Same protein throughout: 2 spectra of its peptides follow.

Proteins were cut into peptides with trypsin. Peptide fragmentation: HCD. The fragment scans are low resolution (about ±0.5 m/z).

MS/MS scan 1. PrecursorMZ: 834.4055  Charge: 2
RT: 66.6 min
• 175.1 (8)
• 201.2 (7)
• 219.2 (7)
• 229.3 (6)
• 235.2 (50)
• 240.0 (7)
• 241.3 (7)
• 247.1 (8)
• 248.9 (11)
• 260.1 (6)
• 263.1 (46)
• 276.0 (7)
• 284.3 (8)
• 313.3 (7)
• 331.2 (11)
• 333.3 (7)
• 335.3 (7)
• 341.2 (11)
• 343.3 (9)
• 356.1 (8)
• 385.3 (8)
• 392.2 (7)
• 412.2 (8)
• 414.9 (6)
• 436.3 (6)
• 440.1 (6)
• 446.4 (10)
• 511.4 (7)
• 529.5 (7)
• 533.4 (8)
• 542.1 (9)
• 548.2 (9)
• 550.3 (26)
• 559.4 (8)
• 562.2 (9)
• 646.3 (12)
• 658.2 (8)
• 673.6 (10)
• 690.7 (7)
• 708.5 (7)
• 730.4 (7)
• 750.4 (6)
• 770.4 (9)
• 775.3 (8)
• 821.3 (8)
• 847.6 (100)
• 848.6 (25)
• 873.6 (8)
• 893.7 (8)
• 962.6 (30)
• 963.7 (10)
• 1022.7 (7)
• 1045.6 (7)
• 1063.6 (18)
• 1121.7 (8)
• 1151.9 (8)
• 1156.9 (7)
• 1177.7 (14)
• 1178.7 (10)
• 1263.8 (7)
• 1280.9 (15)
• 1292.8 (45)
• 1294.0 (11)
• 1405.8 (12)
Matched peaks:
175.1	y1
436.3	y3
550.3	y4
750.4	y6
847.6	y7
962.6	y8
1063.6	y9
1177.7	y10
1292.8	y11
1405.8	y12
263.1	b2
821.3	b7
533.4	y4-NH3
1045.6	y9-H2O
235.2	a2
848.6	y7+i
963.7	y8+i
1178.7	y10+i
1294.0	y11+i
ID: VYIDNTDPTVNFNR (very strong, 99%)

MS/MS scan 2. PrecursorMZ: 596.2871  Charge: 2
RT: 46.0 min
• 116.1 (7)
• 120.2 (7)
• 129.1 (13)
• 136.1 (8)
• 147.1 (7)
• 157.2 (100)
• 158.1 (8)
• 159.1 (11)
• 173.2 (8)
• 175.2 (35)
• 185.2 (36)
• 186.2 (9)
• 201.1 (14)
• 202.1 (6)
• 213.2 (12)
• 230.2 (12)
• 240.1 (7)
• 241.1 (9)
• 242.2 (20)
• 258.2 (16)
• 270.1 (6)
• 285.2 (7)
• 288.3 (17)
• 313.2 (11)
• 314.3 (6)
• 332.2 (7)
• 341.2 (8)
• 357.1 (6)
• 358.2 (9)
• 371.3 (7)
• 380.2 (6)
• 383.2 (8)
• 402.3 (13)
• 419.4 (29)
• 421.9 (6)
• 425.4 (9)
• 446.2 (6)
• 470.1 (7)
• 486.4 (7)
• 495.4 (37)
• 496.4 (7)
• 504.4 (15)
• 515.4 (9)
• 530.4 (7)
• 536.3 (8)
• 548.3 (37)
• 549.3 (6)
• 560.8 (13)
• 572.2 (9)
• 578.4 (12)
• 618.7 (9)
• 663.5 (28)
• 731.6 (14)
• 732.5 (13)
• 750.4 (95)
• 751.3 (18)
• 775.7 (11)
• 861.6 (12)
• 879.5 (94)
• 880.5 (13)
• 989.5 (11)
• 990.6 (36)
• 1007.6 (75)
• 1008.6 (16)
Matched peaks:
175.2	y1
288.3	y2
419.4	y3
548.3	y4
663.5	y5
332.2	y5^2
750.4	y6
879.5	y7
1007.6	y8
504.4	y8^2
560.8	y9^2
185.2	b2
313.2	b3
402.3	y3-NH3
530.4	y4-H2O
989.5	y8-H2O
495.4	y8-H2O^2
425.4	b4-NH3
285.2	a3
157.2	a2 or y1-H2O
549.3	y4+i
751.3	y6+i
880.5	y7+i
1008.6	y8+i
ID: ALQESDEMLR (very strong, 99%)

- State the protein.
  Hexagonally packed intermediate-layer surface protein (hpi, P56867).

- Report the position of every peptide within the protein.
  ALQESDEMLR (445-454), VYIDNTDPTVNFNR (629-642).

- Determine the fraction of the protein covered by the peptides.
  They cover 3% of the protein, 24 of its 948 residues.